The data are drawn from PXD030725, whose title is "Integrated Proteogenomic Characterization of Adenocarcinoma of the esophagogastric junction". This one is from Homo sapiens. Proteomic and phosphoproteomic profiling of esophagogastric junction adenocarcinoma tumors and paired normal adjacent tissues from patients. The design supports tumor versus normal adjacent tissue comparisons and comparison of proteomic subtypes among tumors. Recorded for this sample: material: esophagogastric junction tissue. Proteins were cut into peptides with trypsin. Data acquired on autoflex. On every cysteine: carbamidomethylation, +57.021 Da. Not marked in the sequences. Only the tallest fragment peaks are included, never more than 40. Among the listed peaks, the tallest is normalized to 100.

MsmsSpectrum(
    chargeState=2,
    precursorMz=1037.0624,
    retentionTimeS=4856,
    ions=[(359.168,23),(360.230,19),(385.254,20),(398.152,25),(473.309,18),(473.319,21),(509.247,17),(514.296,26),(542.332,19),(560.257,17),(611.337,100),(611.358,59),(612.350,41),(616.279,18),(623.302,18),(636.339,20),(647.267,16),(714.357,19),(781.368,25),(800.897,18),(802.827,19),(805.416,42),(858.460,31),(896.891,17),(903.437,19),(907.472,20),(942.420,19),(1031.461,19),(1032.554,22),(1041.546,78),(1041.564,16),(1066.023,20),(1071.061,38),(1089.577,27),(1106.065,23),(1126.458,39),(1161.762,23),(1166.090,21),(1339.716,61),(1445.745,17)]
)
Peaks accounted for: no assignments
Call: not identified
Measured neutral mass: 2072.110 Da